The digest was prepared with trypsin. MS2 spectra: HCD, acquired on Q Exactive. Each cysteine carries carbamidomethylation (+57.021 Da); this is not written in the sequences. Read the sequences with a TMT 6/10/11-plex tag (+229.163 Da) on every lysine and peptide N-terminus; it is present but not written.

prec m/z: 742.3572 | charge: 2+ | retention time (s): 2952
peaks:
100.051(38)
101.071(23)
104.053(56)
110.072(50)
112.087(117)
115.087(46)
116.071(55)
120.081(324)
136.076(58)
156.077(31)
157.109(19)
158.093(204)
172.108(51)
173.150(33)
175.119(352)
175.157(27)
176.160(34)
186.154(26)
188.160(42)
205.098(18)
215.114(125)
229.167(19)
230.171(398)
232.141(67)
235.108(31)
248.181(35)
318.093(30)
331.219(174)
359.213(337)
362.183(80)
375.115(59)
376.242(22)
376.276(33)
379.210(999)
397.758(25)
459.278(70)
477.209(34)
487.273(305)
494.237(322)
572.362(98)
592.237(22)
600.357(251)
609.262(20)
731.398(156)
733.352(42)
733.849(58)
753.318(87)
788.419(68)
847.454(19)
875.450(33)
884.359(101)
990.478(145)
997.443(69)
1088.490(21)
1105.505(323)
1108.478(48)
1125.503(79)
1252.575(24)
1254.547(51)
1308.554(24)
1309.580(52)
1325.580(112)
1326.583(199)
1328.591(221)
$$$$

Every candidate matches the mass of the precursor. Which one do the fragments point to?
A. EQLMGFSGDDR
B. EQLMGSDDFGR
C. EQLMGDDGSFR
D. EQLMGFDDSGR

Answer: B (EQLMGSDDFGR). The b and y ion matches total 11 for A, 18 for B, 11 for C and 13 for D.

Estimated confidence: 99%
Peak assignments: 175.119 [y1 +R] | 232.141 [y2 +G] | 379.210 [y3 +F] | 494.237 [y4 +D] | 609.262 [y5 +D] | 753.318 [y7 +GS] | 884.359 [y8 +M] | 997.443 [y9 +L] | 1125.503 [y10 +Q] | 359.213 [b1 +E] | 487.273 [b2 +Q] | 600.357 [b3 +L] | 731.398 [b4 +M] | 788.419 [b5 +G] | 875.450 [b6 +S] | 990.478 [b7 +D] | 1105.505 [b8 +D] | 1252.575 [b9 +F] | 157.109 [y1-H2O] | 158.093 [y1-NH3] | 215.114 [y2-NH3] | 362.183 [y3-NH3] | 477.209 [y4-NH3] | 592.237 [y5-NH3] | 1108.478 [y10-NH3] | 331.219 [a1] | 459.278 [a2] | 572.362 [a3] | 847.454 [a6] | 733.352 [p-H2O++] | 733.849 [p-NH3++] | 205.098 [FG internal] | 318.093 [SDD internal] | 375.115 [GSDD internal] | 101.071 [immonium Q] | 104.053 [immonium M] | 112.087 [immonium R-NH3] | 120.081 [immonium F] | 230.171 [tag ion]